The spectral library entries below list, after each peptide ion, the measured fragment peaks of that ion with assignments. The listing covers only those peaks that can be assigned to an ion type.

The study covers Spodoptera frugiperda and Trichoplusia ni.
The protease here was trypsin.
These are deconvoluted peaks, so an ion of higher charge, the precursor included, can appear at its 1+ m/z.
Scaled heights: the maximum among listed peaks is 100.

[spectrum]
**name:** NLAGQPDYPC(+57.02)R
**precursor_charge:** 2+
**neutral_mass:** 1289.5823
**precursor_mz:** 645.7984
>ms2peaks
175.119  3 = y1+
185.128  2 = internal-LA
200.140  44 = a2+
211.108  3 = b2-NH3+
213.087  2 = internal-PD
228.134  34 = b2+
257.125  4 = internal-AGQ
258.093  1 = internal-PC(+57.02)
281.161  2 = b3-H2O+
282.147  5 = b3-NH3+
299.172  17 = b3+
339.168  1 = b4-NH3+
356.195  5 = b4+
415.174  7 = y3-NH3+
432.204  14 = y3+
484.256  1 = b5+
578.238  1 = y4-NH3+
595.266  48 = y4+
710.293  4 = y5+
790.320  2 = y6-NH3+
807.347  100 = y6+
918.385  1 = y7-NH3+
975.398  2 = y8-NH3+
992.425  55 = y8+
1046.432  2 = y9-NH3+
1063.463  63 = y9+
Probability correct: 0.99

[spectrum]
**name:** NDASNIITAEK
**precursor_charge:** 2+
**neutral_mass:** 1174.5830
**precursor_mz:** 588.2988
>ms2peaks
129.102  6 = y1-H2O+
130.086  3 = y1-NH3+
147.113  14 = y1+
159.076  5 = internal-AS
173.092  3 = internal-TA
202.083  41 = a2+
212.066  5 = b2-H2O+
213.051  9 = b2-NH3+
228.135  6 = internal-NI
230.077  85 = b2+
258.146  11 = y2-H2O+
273.119  5 = a3+
276.156  12 = y2+
283.106  4 = b3-H2O+
284.087  16 = b3-NH3+
301.115  35 = b3+
315.167  8 = internal-SNI
347.193  23 = y3+
370.137  6 = b4-H2O+
386.207  11 = internal-ASNI
388.146  6 = b4+
415.223  5 = internal-ITAE
448.241  67 = y4+
484.182  6 = b5-H2O+
485.165  6 = b5-NH3+
561.326  70 = y5+
598.250  6 = b6-NH3+
615.276  5 = b6+
674.412  30 = y6+
788.452  40 = y7+
858.465  4 = y8-NH3+
875.485  100 = y8+
929.495  3 = y9-NH3+
946.520  90 = y9+
1061.543  13 = y10+
Probability correct: 0.99

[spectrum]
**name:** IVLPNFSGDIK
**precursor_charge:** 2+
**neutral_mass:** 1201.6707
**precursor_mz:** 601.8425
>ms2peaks
120.081  5 = F immonium
129.102  1 = y1-H2O+
147.113  4 = y1+
185.165  31 = a2+
211.144  1 = internal-LP
212.103  6 = internal-PN
213.160  44 = b2+
260.197  12 = y2+
326.243  3 = b3+
359.171  2 = internal-PNF
430.713  1 = y8-NH3++
432.248  2 = y4+
446.203  1 = internal-PNFS
519.279  5 = y5+
618.255  17 = internal-PNFSGD
666.347  8 = y6+
780.385  9 = y7+
877.442  100 = y8+
972.514  1 = y9-H2O+
990.528  32 = y9+
1089.592  3 = y10+
Probability correct: 0.99

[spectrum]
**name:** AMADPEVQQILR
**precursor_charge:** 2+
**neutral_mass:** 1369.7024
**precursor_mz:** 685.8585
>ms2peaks
175.090  20 = a2+
175.120  3 = y1+
199.108  2 = internal-PE-CO
203.086  15 = b2+
209.094  2 = internal-PE-H2O
227.103  7 = internal-PE
274.123  3 = b3+
288.202  2 = y2+
318.115  3 = internal-MAD
657.404  10 = y5+
756.475  12 = y6+
885.510  7 = y7+
982.567  100 = y8+
1097.598  16 = y9+
1168.628  14 = y10+
Probability correct: 0.99

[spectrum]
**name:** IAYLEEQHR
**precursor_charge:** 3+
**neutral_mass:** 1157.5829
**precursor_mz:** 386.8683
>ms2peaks
136.076  76 = Y immonium
157.134  21 = a2+
158.092  3 = y1-NH3+
175.119  50 = y1+
185.128  9 = b2+
207.113  36 = internal-AY-CO
215.138  9 = internal-LE-CO
235.107  17 = internal-AY
243.134  7 = internal-LE
249.160  25 = internal-YL-CO
277.153  3 = internal-YL
295.152  3 = y2-NH3+
312.178  4 = y2+
340.658  3 = y5-H2O++
348.189  3 = b3+
406.206  11 = y6++
440.237  13 = y3+
551.266  3 = y4-H2O+
569.279  37 = y4+
680.308  10 = y5-H2O+
681.300  7 = y5-NH3+
698.323  100 = y5+
811.407  74 = y6+
Probability correct: 0.99